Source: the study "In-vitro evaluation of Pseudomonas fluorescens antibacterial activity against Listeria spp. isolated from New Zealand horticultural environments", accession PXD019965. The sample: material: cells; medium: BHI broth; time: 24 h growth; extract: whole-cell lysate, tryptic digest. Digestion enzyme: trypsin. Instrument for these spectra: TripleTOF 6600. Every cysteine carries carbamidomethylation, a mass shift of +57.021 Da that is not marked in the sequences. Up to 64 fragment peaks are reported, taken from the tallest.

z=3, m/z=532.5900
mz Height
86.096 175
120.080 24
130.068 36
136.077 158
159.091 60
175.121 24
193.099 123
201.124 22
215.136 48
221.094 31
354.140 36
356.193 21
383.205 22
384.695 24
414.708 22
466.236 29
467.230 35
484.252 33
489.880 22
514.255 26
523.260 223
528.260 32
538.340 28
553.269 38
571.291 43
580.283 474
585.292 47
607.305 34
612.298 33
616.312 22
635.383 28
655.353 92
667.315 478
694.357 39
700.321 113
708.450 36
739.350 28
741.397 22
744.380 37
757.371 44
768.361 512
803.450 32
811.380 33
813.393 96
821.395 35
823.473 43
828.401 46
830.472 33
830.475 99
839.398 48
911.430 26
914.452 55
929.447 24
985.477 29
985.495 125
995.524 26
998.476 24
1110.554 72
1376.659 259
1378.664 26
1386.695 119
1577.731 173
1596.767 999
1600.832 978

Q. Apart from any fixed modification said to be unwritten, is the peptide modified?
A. No modifications to list.

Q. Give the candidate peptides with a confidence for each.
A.
1) QGNALSWATSGGSGFR (secure, 99%)

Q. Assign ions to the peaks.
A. 175.121 -> y1; 466.236 -> y4; 523.260 -> y5; 580.283 -> y6; 667.315 -> y7; 768.361 -> y8; 839.398 -> y9; 484.252 -> b5; 571.291 -> b6; 757.371 -> b7; 828.401 -> b8; 929.447 -> b9; 821.395 -> y9-H2O; 354.140 -> b4-NH3; 467.230 -> b5-NH3; 553.269 -> b6-H2O; 739.350 -> b7-H2O; 811.380 -> b8-NH3; 911.430 -> b9-H2O; 998.476 -> b10-H2O; 356.193 -> int(GNAL); 86.096 -> Imm-L/I; 120.080 -> Imm-F; 159.091 -> Imm-W

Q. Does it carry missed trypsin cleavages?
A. None were missed.